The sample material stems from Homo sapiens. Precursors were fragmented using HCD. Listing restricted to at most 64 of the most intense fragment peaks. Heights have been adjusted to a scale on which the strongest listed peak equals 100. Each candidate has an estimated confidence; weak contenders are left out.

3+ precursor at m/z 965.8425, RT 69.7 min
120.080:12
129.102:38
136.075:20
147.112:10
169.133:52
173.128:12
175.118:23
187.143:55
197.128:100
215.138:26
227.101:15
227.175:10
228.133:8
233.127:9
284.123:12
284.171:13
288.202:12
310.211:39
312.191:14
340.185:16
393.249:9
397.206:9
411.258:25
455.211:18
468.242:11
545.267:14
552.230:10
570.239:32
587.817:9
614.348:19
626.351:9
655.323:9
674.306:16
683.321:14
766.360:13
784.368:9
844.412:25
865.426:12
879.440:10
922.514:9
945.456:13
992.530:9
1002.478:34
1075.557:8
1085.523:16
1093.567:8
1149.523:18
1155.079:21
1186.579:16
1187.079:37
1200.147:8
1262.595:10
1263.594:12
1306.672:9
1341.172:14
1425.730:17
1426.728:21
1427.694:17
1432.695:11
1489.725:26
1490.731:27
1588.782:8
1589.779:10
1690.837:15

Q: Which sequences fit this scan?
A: TLPVLPELDDLTVGGLIM[+15.9949]GTGIESSSHK
Match confidence: 99%

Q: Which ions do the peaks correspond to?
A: 147.112 = y1, 284.171 = y2, 545.267 = y5, 674.306 = y6, 844.412 = y8, 945.456 = y9, 1002.478 = y10, 1149.523 = y11, 1262.595 = y12, 1432.695 = y14, 1489.725 = y15, 1588.782 = y16, 1186.579 = y23 2+, 1341.172 = y26 2+, 215.138 = b2, 312.191 = b3, 411.258 = b4, 1093.567 = b10, 129.102 = y1-H2O, 1085.523 = y11-CH4SO, 1425.730 = y15-CH4SO, 197.128 = b2-H2O, 393.249 = b4-H2O, 1075.557 = b10-H2O, 187.143 = a2, 227.101 = PE internal, 227.175 = LI internal, 228.133 = GGL internal, 310.211 = LPV internal, 340.185 = LPE internal, 455.211 = PELD internal, 570.239 = PELDD internal, 683.321 = PELDDL internal, 1187.079 = y23 2+ isotope, 1263.594 = y12 isotope, 1426.728 = y15-CH4SO isotope, 1490.731 = y15 isotope, 1589.779 = y16 isotope

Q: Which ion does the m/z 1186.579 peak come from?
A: The signal at m/z 1186.579 corresponds to y23 2+, namely the last 23 residues (PELDDLTVGGLIMGTGIESSSHK), charge 2+.